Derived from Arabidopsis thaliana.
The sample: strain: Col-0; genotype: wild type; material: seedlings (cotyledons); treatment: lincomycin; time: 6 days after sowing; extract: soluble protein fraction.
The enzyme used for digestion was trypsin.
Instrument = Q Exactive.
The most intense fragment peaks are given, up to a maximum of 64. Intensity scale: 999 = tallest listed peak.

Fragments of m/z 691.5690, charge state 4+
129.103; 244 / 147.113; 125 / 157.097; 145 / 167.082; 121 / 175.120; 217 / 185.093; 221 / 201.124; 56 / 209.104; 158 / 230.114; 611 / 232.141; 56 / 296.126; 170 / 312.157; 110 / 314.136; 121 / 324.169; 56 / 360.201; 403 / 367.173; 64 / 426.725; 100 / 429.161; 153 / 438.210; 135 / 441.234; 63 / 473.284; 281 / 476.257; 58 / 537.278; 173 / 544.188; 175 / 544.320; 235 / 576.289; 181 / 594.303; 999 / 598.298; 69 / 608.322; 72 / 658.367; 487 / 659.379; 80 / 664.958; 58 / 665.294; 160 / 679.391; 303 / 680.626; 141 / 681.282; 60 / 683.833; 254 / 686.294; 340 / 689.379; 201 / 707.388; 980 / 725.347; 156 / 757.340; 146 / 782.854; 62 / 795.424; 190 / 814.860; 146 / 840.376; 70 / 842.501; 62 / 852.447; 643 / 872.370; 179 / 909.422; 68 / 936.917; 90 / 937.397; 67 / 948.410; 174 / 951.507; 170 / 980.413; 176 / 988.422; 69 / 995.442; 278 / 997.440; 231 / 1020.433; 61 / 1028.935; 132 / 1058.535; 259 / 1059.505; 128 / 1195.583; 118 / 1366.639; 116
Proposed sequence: AHGTAVGLPSEDDM(ox)GNS(fo)EVGHNALGAGR, probability 90%
Mods: oxidation on M14 and formylation on S17
Share of listed intensity explained: 82%
Backbone bonds with an ion: 21 of 27
Measured neutral mass: 2762.247 Da
Stretches of unproven order: A1-H2, G3-T4, S10-E11, G15-N16, S17-E18, G25-A26
Assignments: VG-CO internal at 129.103 | VG internal at 157.097 | PS-H2O internal at 167.082 | y1 at 175.120 | PS internal at 185.093 | b2 at 209.104 | GTA internal at 230.114 | y2 at 232.141 | PSE-H2O internal at 296.126 | PSE internal at 314.136 | y4 at 360.201 | b4 at 367.173 | y9^2 at 426.725 | PSED internal at 429.161 | b5 at 438.210 | y5 at 473.284 | y10^2 at 476.257 | b6 at 537.278 | PSEDD internal at 544.188 | y6 at 544.320 | b7-H2O at 576.289 | b7 at 594.303 | y12^2 at 598.298 | y7 at 658.367 | a8 at 679.391 | y14^2 at 683.833 | y20^3 at 686.294 | b8-H2O at 689.379 | b8 at 707.388 | y15-CH4SO^2 at 725.347 | y15^2 at 757.340 | y8 at 795.424 | y16^2 at 814.860 | y17-CH4SO^2 at 840.376 | y9 at 852.447 | y17^2 at 872.370 | y19-CH4SO^2 at 948.410 | y10 at 951.507 | y19^2 at 980.413 | y20-NH3^2 at 1020.433 | y20^2 at 1028.935 | y12 at 1195.583 | y14 at 1366.639